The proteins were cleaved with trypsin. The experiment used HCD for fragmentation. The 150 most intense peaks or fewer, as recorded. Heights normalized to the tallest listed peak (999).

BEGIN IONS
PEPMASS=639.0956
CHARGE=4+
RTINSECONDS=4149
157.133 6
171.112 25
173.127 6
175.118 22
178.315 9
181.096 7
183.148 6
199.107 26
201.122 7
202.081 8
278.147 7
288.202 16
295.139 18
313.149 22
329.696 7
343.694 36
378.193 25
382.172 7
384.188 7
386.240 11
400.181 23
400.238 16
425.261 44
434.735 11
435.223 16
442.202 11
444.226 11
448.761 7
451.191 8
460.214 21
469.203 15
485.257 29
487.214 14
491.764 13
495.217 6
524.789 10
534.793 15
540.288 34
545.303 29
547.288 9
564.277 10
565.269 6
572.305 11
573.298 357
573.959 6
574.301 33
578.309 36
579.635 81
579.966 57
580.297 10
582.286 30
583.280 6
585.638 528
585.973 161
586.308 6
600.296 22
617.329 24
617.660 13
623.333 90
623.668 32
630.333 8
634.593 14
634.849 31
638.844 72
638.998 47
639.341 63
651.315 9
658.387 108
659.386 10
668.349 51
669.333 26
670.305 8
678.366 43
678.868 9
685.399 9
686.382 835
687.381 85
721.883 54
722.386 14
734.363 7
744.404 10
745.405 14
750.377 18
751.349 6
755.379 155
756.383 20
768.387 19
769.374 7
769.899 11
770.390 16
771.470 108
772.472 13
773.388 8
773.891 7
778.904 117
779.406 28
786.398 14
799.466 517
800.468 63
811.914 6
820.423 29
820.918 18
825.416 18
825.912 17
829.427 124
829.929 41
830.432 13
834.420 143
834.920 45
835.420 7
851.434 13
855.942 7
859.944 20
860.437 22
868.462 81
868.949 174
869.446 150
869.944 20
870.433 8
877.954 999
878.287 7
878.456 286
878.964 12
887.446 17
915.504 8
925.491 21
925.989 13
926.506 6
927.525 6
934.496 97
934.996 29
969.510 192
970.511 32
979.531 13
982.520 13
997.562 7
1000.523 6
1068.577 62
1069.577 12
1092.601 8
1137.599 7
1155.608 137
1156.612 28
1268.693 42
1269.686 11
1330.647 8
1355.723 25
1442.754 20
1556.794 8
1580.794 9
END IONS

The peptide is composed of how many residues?
23 residues.

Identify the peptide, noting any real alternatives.
RDTSLILPTNSSLSVTLSQDHLR
Match probability: 99%

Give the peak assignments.
y16++	877.95
b6+	686.38
y16+++	585.64
b7+	799.47
b5+	573.30
y16++ iso1	878.46
y8+	969.51
y16-H2O++	868.95
y16+++ iso1	585.97
y6+	755.38
y16-H2O++ iso1	869.45
y10+	1155.61
y15++	829.43
y14++	778.90
a7+	771.47
a6+	658.39
y17++	934.50
y17+++	623.33
b6+ iso1	687.38
y7+	868.46
b7+ iso1	800.47
y9+	1068.58
y13++	721.88
y5+	668.35
y3+	425.26
y12++	678.37
y11+	1268.69
y15++ iso1	829.93
y10++	578.31
b6++	343.69
y4+	540.29
b5+ iso1	574.30
y17+++ iso1	623.67
y8+ iso1	970.51
y11++	634.85
a5+	545.30
y8++	485.26
y17++ iso1	935.00
y15-H2O++	820.42
y14++ iso1	779.41
y10+ iso1	1156.61
int(PT)	199.11
y12+	1355.72
int(PT-CO)	171.11
y6++	378.19
int(PTNS)	400.18
int(PTNSSL)	600.30
y1+	175.12
int(PTN)	313.15
b4+	460.21
y17-H2O++	925.49
y16-H2O++ iso2	869.94
y6+ iso1	756.38
y13+	1442.75
y15-H2O++ iso1	820.92
int(PTN-H2O)	295.14
y14-NH3++	770.39
y2+	288.20
b7++	400.24
y9++	534.79
y13++ iso1	722.39
parent-H2O++++	634.59
int(PTNSS)	487.21
y15++ iso2	830.43
y7-NH3+	851.43
y17-H2O++ iso1	925.99
a7+ iso1	772.47
y18-NH3++	982.52
y9+ iso1	1069.58
y16++ iso2	878.96
y14-H2O++	769.90
y7++	434.74
y11+ iso1	1269.69
b4-H2O+	442.20
a6+ iso1	659.39
y5-NH3+	651.32
y12++ iso1	678.87
int(NS)	202.08
y14+	1556.79
b8++	448.76
b5-H2O++	278.15
y10-H2O+	1137.60
b9+	997.56
int(SL)	201.12
int(PT-H2O)	181.10
y16+++ iso2	586.31
int(SL-CO)	173.13

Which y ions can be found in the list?
y1, y2, y3, y4, y5, y6, y7, y8, y9, y10, y11, y12, y13, y14, y15, y16 and y17.

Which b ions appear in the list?
b4, b5, b6, b7, b8 and b9.

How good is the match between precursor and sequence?
Calculated m/z 639.0962 implies an error of -1.0 ppm.